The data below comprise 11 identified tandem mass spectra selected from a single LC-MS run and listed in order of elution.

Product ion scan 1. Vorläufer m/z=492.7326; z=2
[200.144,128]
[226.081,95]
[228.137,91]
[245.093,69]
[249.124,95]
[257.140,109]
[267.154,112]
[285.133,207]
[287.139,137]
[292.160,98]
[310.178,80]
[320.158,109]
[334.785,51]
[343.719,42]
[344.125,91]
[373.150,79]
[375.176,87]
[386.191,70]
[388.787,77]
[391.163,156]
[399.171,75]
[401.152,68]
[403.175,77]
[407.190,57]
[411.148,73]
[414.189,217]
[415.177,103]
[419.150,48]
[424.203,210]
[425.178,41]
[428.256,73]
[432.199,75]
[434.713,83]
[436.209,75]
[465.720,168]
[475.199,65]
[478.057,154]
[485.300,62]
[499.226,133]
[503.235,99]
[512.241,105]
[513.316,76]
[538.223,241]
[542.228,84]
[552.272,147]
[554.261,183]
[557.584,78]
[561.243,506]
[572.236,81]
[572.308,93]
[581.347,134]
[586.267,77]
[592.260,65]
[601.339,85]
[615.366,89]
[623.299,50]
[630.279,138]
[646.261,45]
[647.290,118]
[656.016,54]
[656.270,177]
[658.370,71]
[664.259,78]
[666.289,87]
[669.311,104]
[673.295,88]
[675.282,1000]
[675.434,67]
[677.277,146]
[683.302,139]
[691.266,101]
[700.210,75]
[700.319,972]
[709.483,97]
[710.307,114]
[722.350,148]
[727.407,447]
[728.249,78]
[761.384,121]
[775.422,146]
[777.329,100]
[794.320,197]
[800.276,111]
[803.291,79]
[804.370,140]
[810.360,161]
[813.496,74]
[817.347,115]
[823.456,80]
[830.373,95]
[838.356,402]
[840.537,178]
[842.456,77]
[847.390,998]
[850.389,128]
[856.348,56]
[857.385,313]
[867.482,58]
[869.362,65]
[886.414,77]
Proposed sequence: HFFENYK - near certain
Peak labels:
a2	257.140
b2	285.133
y2	310.178
y3-NH3	407.190
b3-H2O	414.189
y6^2	424.203
b3	432.199
internal-FFEN	538.223
b4	561.243
a5	647.290
b5	675.282
y5-NH3	683.302
y5	700.319
y6-NH3	830.373
b6	838.356
y6	847.390

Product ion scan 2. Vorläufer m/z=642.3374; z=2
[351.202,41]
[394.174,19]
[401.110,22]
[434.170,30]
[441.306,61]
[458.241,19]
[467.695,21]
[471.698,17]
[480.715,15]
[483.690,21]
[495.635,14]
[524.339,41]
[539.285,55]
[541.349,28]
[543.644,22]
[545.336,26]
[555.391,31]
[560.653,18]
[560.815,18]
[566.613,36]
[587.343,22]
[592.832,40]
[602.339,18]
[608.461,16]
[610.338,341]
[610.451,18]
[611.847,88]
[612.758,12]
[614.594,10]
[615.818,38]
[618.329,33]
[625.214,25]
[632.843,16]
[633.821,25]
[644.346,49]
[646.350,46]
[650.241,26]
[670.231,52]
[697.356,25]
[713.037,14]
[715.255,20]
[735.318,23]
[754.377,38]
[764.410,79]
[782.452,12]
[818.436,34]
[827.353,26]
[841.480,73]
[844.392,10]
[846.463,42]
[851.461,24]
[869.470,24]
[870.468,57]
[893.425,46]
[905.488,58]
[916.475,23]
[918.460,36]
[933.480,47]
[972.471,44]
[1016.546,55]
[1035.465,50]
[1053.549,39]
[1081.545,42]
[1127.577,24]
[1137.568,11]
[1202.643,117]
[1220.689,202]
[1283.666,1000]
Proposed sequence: RAVIM(+15.99)GTTSFGK - very likely
Peak labels:
y3	351.202
b9-H2O^2	458.241
y5	539.285
b5	587.343
prec-NH3^2	633.821
b6	644.346
y7	697.356
b8-CH4SO	782.452
y8-NH3	827.353
y8	844.392
b8	846.463
a9	905.488
b9	933.480
y11	1127.577
b11	1137.568

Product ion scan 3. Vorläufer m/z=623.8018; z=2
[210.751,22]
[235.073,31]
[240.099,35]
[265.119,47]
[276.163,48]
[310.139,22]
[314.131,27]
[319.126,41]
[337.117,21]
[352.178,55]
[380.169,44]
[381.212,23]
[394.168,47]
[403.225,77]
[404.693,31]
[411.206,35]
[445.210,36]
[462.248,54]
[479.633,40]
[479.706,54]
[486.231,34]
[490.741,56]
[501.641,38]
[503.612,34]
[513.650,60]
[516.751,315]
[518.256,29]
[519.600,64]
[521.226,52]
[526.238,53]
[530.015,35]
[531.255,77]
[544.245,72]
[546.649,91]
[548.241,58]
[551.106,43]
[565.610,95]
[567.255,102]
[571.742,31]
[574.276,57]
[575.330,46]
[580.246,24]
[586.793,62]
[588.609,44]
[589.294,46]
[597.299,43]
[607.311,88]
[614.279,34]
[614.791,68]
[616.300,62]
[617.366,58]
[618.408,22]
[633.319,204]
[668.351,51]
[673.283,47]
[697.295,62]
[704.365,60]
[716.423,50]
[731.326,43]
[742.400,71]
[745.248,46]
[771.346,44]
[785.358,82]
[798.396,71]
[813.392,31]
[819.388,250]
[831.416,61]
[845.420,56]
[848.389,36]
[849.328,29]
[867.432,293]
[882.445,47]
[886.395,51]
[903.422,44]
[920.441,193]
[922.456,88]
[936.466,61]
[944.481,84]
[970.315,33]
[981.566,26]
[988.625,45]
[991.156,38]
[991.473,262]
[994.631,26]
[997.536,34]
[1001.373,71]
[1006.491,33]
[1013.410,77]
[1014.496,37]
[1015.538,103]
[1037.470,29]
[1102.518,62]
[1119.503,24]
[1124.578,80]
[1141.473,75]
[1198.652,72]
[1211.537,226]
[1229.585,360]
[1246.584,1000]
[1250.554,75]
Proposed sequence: ANGHYELWTR - very likely
Peak labels:
y2	276.163
b4	380.169
y3	462.248
b8^2	486.231
y8^2	531.255
y4	575.330
prec-H2O^2	614.791
y5	704.365
b7	785.358
y6	867.432

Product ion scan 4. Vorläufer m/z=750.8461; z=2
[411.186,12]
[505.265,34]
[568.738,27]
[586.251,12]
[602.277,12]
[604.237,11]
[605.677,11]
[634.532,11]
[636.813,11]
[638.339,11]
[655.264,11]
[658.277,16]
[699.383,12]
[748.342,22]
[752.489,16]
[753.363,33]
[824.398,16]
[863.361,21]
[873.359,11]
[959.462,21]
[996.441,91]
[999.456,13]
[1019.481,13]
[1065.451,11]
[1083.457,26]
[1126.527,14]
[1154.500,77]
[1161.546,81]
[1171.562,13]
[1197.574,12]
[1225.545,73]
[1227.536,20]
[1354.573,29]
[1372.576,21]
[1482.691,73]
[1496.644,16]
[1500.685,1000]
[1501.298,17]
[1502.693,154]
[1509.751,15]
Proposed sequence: (-17.03)-QLDAARDAGDSAAEK - near certain
Peak labels:
b4	411.186
y5	505.265
y6-H2O	602.277
y8	748.342
b7	753.363
b8	824.398
y9	863.361
b10	996.441
y10	1019.481
b11-H2O	1065.451
b11	1083.457
b12	1154.500
y12	1161.546
b13	1225.545
b14	1354.573
prec	1500.685

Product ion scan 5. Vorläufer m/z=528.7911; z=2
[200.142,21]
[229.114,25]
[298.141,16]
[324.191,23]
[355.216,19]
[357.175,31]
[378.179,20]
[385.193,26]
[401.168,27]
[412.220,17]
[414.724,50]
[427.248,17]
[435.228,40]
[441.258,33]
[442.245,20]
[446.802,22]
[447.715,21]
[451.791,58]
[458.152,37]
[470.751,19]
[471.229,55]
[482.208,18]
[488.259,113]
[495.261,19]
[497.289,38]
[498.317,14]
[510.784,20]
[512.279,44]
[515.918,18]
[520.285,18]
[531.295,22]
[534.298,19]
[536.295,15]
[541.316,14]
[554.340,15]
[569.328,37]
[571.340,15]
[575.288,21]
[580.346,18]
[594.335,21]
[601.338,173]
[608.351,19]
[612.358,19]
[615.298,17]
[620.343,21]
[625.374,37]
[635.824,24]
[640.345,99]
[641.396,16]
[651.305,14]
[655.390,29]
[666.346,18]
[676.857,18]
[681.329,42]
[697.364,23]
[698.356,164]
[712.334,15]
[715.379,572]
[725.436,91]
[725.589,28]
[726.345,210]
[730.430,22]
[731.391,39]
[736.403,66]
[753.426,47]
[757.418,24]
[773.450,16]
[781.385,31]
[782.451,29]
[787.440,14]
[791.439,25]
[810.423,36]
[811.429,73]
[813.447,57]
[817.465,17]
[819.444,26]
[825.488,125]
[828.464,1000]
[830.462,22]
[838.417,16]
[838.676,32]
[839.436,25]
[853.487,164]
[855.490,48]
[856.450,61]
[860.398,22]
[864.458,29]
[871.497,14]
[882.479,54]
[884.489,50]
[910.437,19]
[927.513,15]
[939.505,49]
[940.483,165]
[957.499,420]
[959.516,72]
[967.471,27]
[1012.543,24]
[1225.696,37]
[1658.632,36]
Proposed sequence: VEINIRGAQG - near certain
Peak labels:
b2	229.114
b3-H2O	324.191
internal-EIN	357.175
b8^2	427.248
internal-NIRG	441.258
y9-NH3^2	470.751
y5-NH3	471.229
y5	488.259
prec-NH3^2	520.285
b5	569.328
y6	601.338
y7-NH3	698.356
y7	715.379
b6	725.436
b7	782.451
y8-NH3	811.429
a8	825.488
y8	828.464
b8	853.487
y9-H2O	939.505
y9-NH3	940.483
y9	957.499

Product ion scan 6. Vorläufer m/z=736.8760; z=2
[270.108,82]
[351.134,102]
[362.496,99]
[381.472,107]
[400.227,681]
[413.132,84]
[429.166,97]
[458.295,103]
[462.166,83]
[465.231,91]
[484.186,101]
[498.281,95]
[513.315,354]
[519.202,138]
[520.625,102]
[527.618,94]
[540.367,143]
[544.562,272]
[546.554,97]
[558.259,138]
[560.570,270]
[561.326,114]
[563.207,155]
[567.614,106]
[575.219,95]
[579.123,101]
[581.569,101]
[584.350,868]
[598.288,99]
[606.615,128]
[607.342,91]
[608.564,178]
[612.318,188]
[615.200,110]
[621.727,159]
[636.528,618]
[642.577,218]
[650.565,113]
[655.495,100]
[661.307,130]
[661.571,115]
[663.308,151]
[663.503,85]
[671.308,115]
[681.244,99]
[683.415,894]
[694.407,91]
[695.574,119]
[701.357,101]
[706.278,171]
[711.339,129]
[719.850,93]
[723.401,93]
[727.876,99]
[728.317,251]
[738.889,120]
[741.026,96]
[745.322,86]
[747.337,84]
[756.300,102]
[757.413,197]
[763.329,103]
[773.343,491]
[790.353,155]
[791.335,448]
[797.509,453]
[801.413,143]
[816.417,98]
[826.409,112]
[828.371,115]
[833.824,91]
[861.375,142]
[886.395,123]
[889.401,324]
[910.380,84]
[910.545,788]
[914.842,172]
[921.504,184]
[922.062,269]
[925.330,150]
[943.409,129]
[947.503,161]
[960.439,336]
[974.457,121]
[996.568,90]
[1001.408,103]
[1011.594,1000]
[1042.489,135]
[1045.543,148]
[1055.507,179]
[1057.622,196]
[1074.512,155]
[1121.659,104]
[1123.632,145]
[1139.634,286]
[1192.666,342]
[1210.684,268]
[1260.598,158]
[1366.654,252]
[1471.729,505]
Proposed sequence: M(+15.99)DAQTNLVALPQR - near certain
Peak labels:
b3-CH4SO	270.108
y3	400.227
b4	462.166
y4	513.315
y10-H2O^2	561.326
b5	563.207
y5	584.350
y6	683.415
prec-H2O^2	727.876
b8	889.401
y8	910.545
b9-NH3	943.409
b9	960.439
y9	1011.594
b10-H2O	1055.507
y10-H2O	1121.659
y10	1139.634
y11-H2O	1192.666
y11	1210.684

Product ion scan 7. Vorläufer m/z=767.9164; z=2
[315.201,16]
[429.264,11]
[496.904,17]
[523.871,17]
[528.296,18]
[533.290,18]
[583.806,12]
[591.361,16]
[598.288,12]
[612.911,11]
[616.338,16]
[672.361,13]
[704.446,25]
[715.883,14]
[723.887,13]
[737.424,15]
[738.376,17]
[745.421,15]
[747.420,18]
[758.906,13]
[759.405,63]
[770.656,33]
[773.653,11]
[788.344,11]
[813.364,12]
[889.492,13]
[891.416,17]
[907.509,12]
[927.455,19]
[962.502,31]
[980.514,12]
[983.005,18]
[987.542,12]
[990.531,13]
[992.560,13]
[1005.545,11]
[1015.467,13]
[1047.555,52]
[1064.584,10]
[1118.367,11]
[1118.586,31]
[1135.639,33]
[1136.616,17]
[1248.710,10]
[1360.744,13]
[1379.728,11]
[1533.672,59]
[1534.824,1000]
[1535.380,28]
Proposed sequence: ASQLAGTSDLLFRR - very likely
Peak labels:
y4	591.361
y11-NH3^2	616.338
b13-NH3^2	672.361
y5	704.446
y13-NH3^2	723.887
prec-H2O^2	758.906
prec-NH3^2	759.405
b9-H2O	813.364
y7-NH3	889.492
b10-NH3	927.455
y8-NH3	990.531
y9-NH3	1047.555
y9	1064.584
y10-NH3	1118.586
y10	1135.639
y11	1248.710
b13	1360.744

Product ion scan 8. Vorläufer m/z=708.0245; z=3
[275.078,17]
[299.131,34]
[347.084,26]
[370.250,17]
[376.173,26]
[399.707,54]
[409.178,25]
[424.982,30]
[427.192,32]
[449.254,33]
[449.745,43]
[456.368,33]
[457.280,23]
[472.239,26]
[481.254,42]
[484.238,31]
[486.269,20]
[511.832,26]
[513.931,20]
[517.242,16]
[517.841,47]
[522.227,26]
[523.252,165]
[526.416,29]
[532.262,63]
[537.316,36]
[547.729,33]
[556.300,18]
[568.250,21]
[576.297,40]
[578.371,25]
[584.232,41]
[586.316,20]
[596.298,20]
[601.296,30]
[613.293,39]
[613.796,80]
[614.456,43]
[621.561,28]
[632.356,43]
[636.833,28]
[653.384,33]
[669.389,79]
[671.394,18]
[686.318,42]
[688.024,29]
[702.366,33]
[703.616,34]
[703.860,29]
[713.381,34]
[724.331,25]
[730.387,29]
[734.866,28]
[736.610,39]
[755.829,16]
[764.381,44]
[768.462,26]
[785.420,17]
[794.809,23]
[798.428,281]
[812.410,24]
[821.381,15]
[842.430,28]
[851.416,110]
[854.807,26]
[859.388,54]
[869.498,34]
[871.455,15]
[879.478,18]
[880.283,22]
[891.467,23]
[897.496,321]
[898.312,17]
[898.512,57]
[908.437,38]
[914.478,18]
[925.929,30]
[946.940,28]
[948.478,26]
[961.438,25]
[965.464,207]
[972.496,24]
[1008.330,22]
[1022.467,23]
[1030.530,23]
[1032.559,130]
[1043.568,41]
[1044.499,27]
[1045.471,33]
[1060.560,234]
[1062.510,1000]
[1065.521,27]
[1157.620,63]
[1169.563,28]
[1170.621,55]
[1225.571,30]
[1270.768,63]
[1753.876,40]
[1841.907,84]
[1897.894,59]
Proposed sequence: LAGKAEVEVYPNSQLFGDGK - very likely
Peak labels:
internal-PNS	299.131
b4	370.250
y4	376.173
internal-PNSQ	427.192
b9^2	449.254
y5	523.252
y11^2	613.293
b7	669.389
prec-NH3^3	702.366
b14-H2O^2	734.866
y7	764.381
b8	798.428
y8	851.416
a9	869.498
b9-H2O	879.478
b9	897.496
y9	965.464
a10	1032.559
y10-H2O	1044.499
y10-NH3	1045.471
b10	1060.560
y10	1062.510
b11	1157.620
y11	1225.571

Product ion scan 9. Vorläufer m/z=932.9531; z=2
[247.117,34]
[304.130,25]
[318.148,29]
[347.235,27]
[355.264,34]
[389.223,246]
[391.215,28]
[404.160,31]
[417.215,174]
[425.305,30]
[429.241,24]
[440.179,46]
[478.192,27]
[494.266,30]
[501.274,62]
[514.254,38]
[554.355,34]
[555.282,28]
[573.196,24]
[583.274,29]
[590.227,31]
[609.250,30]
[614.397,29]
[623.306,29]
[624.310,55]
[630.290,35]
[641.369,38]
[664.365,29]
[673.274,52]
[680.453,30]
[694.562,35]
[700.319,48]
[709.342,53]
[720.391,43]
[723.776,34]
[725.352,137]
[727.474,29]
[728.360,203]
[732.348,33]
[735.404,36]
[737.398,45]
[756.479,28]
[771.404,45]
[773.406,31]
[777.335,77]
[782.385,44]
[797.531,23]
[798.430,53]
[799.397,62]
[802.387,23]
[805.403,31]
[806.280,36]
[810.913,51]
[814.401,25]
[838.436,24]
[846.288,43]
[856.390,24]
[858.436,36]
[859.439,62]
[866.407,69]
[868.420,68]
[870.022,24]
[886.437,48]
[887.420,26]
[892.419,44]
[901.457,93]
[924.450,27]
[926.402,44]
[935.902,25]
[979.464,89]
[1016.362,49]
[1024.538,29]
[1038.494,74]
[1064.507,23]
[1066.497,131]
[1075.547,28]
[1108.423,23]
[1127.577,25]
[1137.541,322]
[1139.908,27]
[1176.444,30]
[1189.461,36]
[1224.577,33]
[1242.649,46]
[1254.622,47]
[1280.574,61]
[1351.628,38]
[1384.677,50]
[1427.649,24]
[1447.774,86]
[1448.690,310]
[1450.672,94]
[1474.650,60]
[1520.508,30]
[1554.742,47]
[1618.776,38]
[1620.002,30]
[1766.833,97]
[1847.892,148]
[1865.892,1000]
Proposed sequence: VM(+15.99)GLPDVASLQDEM(+15.99)ISK - near certain
Peak labels:
b3	304.130
internal-M(+15.99)GL	318.148
y3	347.235
a4	389.223
b4	417.215
y4	494.266
y5	623.306
b7-CH4SO	664.365
b7	728.360
b8-CH4SO	735.404
a8	771.404
b8	799.397
y7-CH4SO	802.387
a9	858.436
y7	866.407
b9-H2O	868.420
b9	886.437
prec-NH3^2	924.450
y8	979.464
y9	1066.497
b11	1127.577
y10	1137.541
b12-H2O	1224.577
y12	1351.628
y13	1448.690
y15	1618.776

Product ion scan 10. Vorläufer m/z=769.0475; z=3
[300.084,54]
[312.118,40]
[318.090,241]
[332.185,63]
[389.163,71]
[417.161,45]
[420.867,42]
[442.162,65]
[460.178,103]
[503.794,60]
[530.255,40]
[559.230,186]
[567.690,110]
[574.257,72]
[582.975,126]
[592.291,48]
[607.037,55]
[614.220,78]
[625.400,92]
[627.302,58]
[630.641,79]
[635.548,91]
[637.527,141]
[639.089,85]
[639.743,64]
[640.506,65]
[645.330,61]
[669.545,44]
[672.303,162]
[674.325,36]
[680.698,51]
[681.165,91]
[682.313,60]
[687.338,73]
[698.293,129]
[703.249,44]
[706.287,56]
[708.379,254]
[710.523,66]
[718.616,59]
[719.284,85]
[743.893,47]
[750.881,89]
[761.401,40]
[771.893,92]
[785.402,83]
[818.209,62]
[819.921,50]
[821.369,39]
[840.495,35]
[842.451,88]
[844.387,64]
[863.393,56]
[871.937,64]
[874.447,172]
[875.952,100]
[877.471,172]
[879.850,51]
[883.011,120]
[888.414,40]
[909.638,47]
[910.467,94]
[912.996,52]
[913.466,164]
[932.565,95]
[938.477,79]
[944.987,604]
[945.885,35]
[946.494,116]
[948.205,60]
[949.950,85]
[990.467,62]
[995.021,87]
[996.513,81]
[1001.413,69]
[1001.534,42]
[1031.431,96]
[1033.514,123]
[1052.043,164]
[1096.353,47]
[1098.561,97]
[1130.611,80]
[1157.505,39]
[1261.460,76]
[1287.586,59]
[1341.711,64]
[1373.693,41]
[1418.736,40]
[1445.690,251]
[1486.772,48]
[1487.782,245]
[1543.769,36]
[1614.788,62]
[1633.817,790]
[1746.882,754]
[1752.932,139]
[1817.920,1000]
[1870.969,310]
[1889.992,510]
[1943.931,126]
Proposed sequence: SDDVAAIM(+15.99)AGDLESAREALVQK - very likely
Peak labels:
b3-H2O	300.084
b3	318.090
a4	389.163
b4	417.161
b6	559.230
b7	672.303
y13^2	708.379
y14^2	743.893
y18^2	944.987
y20^2	1052.043
y10	1130.611
b12-H2O	1157.505
y12-NH3	1341.711
y14	1486.772
y15	1633.817
y16	1746.882
y17	1817.920
y18-H2O	1870.969

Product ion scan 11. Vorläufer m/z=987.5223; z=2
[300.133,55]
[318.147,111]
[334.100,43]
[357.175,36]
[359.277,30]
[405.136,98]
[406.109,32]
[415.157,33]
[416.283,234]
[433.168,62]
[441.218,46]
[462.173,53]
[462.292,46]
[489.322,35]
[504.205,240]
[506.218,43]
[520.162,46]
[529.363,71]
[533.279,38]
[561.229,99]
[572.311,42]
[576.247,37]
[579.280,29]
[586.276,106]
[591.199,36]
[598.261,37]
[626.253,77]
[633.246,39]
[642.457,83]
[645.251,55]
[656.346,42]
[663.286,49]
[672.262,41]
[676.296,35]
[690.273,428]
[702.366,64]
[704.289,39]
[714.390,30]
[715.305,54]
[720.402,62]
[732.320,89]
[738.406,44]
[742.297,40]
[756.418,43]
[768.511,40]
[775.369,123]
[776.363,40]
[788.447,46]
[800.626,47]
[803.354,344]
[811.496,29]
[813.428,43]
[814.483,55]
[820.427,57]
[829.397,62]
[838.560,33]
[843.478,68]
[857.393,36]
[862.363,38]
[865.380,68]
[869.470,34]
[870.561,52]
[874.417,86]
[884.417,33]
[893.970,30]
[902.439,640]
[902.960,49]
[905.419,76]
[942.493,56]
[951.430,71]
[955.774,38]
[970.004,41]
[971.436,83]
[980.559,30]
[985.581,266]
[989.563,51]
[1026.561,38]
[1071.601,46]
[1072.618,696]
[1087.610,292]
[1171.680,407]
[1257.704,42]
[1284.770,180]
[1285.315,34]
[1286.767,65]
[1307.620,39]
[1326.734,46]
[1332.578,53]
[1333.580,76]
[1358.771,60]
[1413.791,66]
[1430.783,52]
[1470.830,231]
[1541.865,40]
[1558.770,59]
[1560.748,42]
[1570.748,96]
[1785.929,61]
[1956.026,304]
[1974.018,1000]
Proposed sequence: AVM(+15.99)DAGELVSDDIIIGLVK - near certain
Peak labels:
b3-H2O	300.133
b3	318.147
b4-H2O	415.157
y4	416.283
b4	433.168
b5	504.205
y5	529.363
b6	561.229
y6	642.457
b7-H2O	672.262
b7	690.273
b8	803.354
y16-NH3^2	820.427
y8	870.561
b9-H2O	884.417
y17-NH3^2	893.970
b9	902.439
b10-H2O	971.436
y9	985.581
y10	1072.618
y11	1171.680
y12	1284.770
b13	1332.578
b13 iso1	1333.580
y13	1413.791
y14	1470.830
y15	1541.865
b15	1558.770
y17-H2O	1785.929
prec	1974.018

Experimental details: Digested with trypsin. Mass spectrometer used: timsTOF Pro.